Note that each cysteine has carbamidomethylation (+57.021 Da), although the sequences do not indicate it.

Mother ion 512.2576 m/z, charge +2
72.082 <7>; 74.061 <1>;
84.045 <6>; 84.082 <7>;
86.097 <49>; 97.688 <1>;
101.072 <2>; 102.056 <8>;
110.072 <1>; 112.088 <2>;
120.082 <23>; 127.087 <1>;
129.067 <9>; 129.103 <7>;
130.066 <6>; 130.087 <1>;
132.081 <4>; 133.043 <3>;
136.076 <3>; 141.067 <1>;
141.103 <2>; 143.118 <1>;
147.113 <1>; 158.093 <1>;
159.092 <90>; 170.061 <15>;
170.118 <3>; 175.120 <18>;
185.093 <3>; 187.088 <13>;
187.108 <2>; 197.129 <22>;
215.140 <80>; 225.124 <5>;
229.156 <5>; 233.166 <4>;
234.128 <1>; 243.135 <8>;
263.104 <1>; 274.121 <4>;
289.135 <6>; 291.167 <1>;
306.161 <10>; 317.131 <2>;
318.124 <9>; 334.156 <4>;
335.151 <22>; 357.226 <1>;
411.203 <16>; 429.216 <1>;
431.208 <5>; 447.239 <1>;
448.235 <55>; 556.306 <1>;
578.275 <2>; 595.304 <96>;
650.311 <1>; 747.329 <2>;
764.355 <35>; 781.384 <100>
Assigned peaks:
- 175.120: y1 +R
- 335.151: y2 +C
- 448.235: y3 +L
- 595.304: y4 +F
- 781.384: y5 +W
- 243.135: b2 +EI
- 429.216: b3 +W
- 158.093: y1-NH3
- 318.124: y2-NH3
- 431.208: y3-NH3
- 578.275: y4-NH3
- 764.355: y5-NH3
- 225.124: b2-H2O
- 411.203: b3-H2O
- 102.056: a1
- 215.140: a2
- 274.121: int(LC)
- 306.161: int(WF-CO)
- 334.156: int(WF)
- 447.239: int(IWF)
- 84.045: imm(E-H2O)
- 86.097: imm(L/I)
- 112.088: imm(R-NH3)
- 120.082: imm(F)
- 133.043: imm(C(cam))
- 159.092: imm(W)
Suggested sequence: EIWFLCR
Confidence: 99%
Lower-ranked matches: none found
PTMs: only the fixed ones
Monoisotopic mass: 1022.5008 Da
Error: -0.1 ppm
Intensity explained: 82%
Cleavages seen: 5 of 6
Source protein: 1,4-dihydroxy-2-naphthoyl-CoA synthase (menB, A0A7H8UEQ3)
Location: 182-188
Taxon: Enterobacter cloacae
Observed mass: 1022.501 Da
Order not fixed by the main ion series: E1-I2

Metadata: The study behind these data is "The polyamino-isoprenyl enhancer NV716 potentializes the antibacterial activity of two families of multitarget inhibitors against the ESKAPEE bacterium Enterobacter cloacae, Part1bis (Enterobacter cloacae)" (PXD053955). This one is from Enterobacter cloacae. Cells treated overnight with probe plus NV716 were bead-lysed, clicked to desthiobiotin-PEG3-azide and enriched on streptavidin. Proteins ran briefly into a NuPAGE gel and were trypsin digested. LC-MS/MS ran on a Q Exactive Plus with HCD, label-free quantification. Sample conditions: strain: ATCC 23355; material: cell lysate; extract: streptavidin enrichment of click-labelled proteins. Digest: trypsin. The data come from Q Exactive Plus. Multiply charged fragments may be listed at their singly charged m/z, since the data were charge-deconvoluted.